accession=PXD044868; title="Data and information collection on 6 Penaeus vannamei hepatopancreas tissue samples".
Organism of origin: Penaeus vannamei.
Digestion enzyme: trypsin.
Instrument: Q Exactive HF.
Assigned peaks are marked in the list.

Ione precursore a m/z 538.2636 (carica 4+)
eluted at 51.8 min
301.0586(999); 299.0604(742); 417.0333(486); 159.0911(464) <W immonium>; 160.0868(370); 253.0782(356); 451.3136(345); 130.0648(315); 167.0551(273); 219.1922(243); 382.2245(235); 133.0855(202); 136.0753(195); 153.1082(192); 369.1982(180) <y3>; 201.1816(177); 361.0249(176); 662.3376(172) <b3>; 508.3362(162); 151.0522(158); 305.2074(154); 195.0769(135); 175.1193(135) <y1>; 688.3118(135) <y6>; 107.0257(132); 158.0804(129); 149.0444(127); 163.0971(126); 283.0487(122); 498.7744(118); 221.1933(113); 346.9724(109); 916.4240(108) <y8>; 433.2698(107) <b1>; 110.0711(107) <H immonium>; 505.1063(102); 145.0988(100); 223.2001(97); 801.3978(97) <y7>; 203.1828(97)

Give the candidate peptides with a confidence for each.
- [iTRAQ8plex]-QNDWTWVDLGFDGHR (confidence 99%)